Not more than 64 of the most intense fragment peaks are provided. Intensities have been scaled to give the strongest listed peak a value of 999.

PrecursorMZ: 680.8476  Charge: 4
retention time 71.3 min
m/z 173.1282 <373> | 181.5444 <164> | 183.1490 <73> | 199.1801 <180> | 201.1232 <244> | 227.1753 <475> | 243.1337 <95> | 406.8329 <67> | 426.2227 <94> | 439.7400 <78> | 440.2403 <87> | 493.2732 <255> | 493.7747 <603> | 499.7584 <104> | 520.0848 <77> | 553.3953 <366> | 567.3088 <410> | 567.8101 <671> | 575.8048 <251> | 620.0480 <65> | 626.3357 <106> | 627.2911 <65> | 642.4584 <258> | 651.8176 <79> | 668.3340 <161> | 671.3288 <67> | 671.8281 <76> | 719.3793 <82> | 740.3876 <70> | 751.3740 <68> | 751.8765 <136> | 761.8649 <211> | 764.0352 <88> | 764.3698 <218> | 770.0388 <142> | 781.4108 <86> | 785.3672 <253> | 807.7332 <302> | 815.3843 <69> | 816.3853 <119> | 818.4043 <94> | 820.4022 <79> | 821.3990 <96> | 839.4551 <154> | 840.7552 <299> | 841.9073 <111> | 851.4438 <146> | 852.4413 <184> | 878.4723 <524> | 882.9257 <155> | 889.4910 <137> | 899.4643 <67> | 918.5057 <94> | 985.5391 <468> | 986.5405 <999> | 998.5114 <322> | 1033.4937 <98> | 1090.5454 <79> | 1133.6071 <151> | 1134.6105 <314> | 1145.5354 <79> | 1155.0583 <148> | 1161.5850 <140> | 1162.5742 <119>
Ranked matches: {"SLVIELDK(cm)ELYGPDNHLVEWHR": "70%"}
Neutral mass: 2719.361 Da
Assigned peaks:
mz,ion
173.1282,a2
807.7332,y19^3+
840.7552,y20^3+
201.1232,b2
761.8649,y12^2+
882.9257,y14^2+
839.4551,y6
770.0388,y18^3+
1033.4937,y16^2+
818.4043,y13^2+
1145.5354,y18-H2O^2+
651.8176,y10^2+
1090.5454,y8
671.8281,y11-NH3^2+
671.3288,y11-H2O^2+
627.2911,y4

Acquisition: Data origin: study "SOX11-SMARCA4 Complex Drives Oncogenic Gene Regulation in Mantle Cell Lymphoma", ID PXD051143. Taxon: Homo sapiens. Sample conditions: strain: JVM2; material: nuclear protein extract; genotype: BioID2-SOX11 fusion; treatment: doxycycline 0.1 ug/mL and biotin 50 uM; time: 24 h; extract: streptavidin pull-down of biotinylated proteins. Protein cleavage by trypsin. MS2 spectra: HCD, acquired on Orbitrap Fusion Lumos.